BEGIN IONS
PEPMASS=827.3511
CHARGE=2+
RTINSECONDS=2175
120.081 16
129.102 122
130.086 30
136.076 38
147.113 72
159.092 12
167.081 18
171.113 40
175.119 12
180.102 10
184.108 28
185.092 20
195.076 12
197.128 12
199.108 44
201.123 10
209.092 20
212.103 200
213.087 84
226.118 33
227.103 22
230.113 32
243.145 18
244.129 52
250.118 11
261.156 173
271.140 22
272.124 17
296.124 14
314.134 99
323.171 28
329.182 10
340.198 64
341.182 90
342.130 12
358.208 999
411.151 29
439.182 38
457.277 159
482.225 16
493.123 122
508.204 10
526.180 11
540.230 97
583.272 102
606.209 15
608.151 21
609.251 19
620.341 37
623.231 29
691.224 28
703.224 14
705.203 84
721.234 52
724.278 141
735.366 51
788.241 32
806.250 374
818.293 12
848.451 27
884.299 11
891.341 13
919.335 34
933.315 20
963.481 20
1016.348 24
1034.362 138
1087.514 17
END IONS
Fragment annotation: y1 +K (147.113) | y2 +N (261.156) | y3 +P (358.208) | y4 +V (457.277) | y5 +Y (620.341) | y6 +D (735.366) | y7 +L (848.451) | y8 +D (963.481) | b2 +TP (199.108) | b3 +D (314.134) | b5 +PE (540.230) | b6 +C[+47.9847] (691.224) | b7 +D (806.250) | b8 +L (919.335) | b9 +D (1034.362) | y1-H2O (129.102) | y1-NH3 (130.086) | y2-H2O (243.145) | y2-NH3 (244.129) | y3-H2O (340.198) | y3-NH3 (341.182) | b3-H2O (296.124) | b7-H2O (788.241) | b9-H2O (1016.348) | a2 (171.113) | a8 (891.341) | int PN-CO (184.108) | int PD-CO (185.092) | int VP (197.128) | int PE-H2O (209.092) | int PN (212.103) | int PD (213.087) | int PE (227.103) | int DPE (342.130) | int PDPE (439.182) | int DPEC[+47.9847] (493.123) | int PEC[+47.9847]DL (606.209) | int PDPEC[+47.9847]D (705.203) | int PEC[+47.9847]DLD (721.234) | Imm-Y (136.076)
Possible sequences:
* TPDPEC[+47.9847]DLDYVPNK (0.90)
Formula: C69H104N16O29S | Calculated monoisotopic mass: 1652.6876 Da | Protein match: 3-oxoacyl-[acyl-carrier-protein] synthase 2 (Cthe_0932, A3DDY7) | Position in protein: 369-382 | Neutral mass: 1652.688 Da

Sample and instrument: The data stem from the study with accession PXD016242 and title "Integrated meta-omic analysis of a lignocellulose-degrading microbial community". For digestion, trypsin was used. Instrument: Q Exactive, HCD.